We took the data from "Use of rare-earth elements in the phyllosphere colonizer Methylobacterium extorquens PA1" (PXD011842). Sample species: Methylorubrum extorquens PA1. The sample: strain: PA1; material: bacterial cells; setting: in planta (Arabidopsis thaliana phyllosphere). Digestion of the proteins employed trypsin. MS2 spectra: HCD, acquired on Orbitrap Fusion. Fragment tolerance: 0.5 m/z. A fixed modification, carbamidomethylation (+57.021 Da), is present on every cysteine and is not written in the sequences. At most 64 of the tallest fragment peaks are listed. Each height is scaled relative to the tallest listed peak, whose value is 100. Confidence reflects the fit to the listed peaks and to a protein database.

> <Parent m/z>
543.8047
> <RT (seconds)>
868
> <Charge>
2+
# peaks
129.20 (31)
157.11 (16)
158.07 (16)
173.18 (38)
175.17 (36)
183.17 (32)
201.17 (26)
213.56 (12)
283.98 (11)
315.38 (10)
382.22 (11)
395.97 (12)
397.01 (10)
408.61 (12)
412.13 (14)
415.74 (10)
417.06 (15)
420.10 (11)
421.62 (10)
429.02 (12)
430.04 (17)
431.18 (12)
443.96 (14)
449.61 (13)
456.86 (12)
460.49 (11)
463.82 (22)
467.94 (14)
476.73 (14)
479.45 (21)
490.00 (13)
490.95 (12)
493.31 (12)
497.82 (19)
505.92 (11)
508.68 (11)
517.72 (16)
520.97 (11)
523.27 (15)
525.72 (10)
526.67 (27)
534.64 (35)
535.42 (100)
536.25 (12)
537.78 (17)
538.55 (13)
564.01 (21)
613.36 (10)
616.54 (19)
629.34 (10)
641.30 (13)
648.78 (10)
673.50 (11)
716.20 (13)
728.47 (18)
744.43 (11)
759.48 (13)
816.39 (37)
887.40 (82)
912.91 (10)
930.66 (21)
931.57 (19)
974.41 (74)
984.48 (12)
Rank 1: RGEASGVALAR, 0.99
Formula: C44H79N17O15; Monoisotopic mass: 1085.5942 Da; Matched intensity: 15%; Backbone bonds with an ion: 5 of 10
Identified fragments: 175.17: y1 | 673.50: y7 | 744.43: y8 | 930.66: y10 | 728.47: b8 | 157.11: y1-18 | 129.20: a1 | 315.38: a3 | 534.64: precursor-18(2+)